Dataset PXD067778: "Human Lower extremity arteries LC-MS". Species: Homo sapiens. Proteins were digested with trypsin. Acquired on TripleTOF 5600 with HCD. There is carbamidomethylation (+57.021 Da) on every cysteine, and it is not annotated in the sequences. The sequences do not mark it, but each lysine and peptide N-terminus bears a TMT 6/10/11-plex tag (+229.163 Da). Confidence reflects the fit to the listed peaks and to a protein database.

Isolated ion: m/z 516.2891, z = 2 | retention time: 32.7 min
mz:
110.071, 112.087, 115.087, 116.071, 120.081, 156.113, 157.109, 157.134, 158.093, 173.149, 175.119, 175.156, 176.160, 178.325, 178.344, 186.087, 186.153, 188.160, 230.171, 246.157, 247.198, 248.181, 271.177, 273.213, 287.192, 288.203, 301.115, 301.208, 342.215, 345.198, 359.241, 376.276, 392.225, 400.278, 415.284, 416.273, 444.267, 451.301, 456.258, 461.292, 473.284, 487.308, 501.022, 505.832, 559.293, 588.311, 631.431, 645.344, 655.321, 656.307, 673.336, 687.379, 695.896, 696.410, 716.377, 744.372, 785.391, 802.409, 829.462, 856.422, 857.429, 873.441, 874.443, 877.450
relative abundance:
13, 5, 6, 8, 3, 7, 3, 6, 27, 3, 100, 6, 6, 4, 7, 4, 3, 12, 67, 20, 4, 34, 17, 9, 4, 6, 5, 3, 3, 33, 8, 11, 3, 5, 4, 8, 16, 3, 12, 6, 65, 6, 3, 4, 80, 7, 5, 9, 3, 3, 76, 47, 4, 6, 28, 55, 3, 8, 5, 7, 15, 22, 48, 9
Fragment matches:
| m/z | ion |
|---|---|
| 112.087 | immonium R-NH3 |
| 157.109 | y1-H2O+ |
| 158.093 | y1-NH3+ |
| 175.119 | y1+ |
| 186.087 | internal NA |
| 230.171 | whole tag |
| 271.177 | y2-NH3+ |
| 288.203 | y2+ |
| 301.115 | internal DNA |
| 342.215 | y3-NH3+ |
| 345.198 | b1+ |
| 359.241 | y3+ |
| 416.273 | a2+ |
| 444.267 | b2+ |
| 456.258 | y4-NH3+ |
| 473.284 | y4+ |
| 559.293 | b3+ |
| 588.311 | y5+ |
| 645.344 | a4+ |
| 655.321 | b4-H2O+ |
| 656.307 | b4-NH3+ |
| 673.336 | b4+ |
| 687.379 | y6+ |
| 716.377 | a5+ |
| 744.372 | b5+ |
Rank 1: DVDNALR
Probability correct: 99%
Alternative assignments: none found
Modifications: only the fixed ones | Chemical formula: C40[13C]4H75N12[15N]O15 | Mass error: +2.6 ppm | Cleavages seen: 6 of 6 | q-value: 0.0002 | Measured neutral mass: 1030.564 Da | Residues the ladder does not order: none